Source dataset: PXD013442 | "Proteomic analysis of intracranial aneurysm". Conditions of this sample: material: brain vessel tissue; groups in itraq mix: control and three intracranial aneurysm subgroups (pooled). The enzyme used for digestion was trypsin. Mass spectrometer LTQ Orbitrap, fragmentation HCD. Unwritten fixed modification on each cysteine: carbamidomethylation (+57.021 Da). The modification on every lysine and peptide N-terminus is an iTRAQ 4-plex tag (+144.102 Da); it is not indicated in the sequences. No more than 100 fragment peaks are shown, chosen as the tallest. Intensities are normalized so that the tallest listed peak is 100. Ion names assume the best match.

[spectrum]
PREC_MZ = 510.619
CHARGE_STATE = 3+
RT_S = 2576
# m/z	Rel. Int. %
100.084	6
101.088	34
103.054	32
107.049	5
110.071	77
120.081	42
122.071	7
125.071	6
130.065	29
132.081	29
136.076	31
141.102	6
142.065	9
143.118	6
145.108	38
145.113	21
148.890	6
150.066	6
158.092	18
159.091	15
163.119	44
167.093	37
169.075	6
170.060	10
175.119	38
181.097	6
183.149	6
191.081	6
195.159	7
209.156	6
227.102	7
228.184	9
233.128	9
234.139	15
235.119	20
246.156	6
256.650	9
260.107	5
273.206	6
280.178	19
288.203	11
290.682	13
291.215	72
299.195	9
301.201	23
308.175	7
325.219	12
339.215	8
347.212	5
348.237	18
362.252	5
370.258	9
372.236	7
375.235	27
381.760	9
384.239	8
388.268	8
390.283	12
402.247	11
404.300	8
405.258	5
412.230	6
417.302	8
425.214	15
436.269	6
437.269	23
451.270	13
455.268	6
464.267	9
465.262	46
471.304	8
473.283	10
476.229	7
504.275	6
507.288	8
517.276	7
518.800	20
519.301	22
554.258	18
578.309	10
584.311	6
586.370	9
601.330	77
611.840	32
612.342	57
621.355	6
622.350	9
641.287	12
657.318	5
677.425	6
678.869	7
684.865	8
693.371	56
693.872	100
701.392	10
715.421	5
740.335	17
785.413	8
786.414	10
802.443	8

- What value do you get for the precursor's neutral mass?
  The neutral mass is 1528.835 Da, from (m/z − 1.00728) × 3.

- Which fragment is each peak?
  - y1, 175.119
- y3, 375.235
- y4, 504.275
- y5, 601.330
- y6^2+, 437.269
- y7^2+, 518.800
- y8^2+, 611.840
- b1, 308.175
- b3, 657.318
- b4^2+, 465.262
- b6^2+, 578.309
- y1-NH3, 158.092
- y5-NH3, 584.311
- a1, 280.178
- internal WYK, 622.350
- imm. Y, 136.076
- imm. W, 159.091
- y7^2+ isotope, 519.301

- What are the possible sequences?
  YWYKPEISR - 0.99

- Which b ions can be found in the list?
  b1, b3, b4 and b6.

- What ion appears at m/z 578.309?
  The ion observed at m/z 578.309 is b6^2+. It represents the first 6 residues (YWYKPE), charge 2+.